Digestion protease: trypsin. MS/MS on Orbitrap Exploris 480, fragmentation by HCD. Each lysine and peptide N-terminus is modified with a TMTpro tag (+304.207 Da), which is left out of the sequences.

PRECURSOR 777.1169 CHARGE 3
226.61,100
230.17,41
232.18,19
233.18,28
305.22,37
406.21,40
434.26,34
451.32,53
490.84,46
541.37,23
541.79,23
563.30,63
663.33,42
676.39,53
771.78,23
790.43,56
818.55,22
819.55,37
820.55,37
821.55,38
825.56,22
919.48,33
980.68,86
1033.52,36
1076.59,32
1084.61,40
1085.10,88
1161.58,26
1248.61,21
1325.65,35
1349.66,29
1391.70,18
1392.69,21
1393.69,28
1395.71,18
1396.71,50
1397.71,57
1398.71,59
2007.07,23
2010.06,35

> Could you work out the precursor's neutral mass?
Computed: 2328.329 Da. Method: (m/z − 1.00728) × 3.

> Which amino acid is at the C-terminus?
K (lysine).

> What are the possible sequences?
{"EELNENQSTPKK": "99%"}

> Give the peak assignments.
m/z 451.32: y1
m/z 980.68: y3
m/z 490.84: y3(2+)
m/z 541.37: y4(2+)
m/z 434.26: b1
m/z 563.30: b2
m/z 676.39: b3
m/z 790.43: b4
m/z 919.48: b5
m/z 1033.52: b6
m/z 1161.58: b7
m/z 1248.61: b8
m/z 1349.66: b9
m/z 305.22: whole tag

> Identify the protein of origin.
Serine/threonine-protein kinase TAO1 (Taok1, Q5F2E8), residues 568 to 579.